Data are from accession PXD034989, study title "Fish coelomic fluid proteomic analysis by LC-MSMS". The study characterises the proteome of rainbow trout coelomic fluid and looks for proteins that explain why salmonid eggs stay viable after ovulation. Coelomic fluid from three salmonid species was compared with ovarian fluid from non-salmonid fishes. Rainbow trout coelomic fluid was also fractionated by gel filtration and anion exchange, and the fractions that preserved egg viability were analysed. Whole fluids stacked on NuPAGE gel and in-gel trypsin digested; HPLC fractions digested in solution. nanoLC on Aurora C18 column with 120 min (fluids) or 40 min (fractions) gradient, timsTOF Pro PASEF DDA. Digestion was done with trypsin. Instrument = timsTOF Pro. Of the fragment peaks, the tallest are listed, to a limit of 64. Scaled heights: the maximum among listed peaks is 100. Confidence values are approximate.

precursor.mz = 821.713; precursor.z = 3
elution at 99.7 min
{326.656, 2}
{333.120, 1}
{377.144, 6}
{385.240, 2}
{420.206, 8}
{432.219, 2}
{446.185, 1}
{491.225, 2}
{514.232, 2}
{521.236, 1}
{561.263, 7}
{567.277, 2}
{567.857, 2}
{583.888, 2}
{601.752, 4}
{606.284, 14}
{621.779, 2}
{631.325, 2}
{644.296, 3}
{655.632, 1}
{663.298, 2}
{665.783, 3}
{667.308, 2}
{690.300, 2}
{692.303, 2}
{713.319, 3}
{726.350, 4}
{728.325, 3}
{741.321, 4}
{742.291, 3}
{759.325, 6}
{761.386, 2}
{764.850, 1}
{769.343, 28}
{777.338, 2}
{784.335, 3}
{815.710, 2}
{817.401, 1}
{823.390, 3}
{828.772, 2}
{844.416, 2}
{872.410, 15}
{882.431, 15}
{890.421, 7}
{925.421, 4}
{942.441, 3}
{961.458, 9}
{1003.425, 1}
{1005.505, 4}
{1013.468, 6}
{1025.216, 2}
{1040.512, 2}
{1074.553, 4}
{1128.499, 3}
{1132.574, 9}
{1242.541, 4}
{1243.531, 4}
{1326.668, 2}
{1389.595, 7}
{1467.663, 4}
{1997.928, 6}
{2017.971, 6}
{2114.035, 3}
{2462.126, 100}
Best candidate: ETTNPFSLALFNDMLYWSDAK
How sure: fairly high
Elemental formula: C113H163N25O35S | Share of listed intensity explained: 41% | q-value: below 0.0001 | Source protein: Very low-density lipoprotein receptor-like (lrp13, A0A8C9ZWA4) | Protein positions: 740-760 | Precursor neutral mass: 2462.117 Da | Order not shown by the fragments: E1-N4, P5-F6, S18-K21
Fragment assignments: 377.144 is FND internal | 385.240 is SLAL internal | 420.206 is y4+ | 446.185 is b4+ | 606.284 is y5+ | 621.779 is y10++ | 690.300 is b6+ | 759.325 is b7-H2O+ | 769.343 is y6+ | 777.338 is b7+ | 815.710 is precursor-H2O+++ | 872.410 is b8-H2O+ | 882.431 is y7+ | 890.421 is b8+ | 961.458 is b9+ | 1013.468 is y8+ | 1074.553 is b10+ | 1128.499 is y9+ | 1242.541 is y10+ | 1389.595 is y11+ | 2017.971 is y17+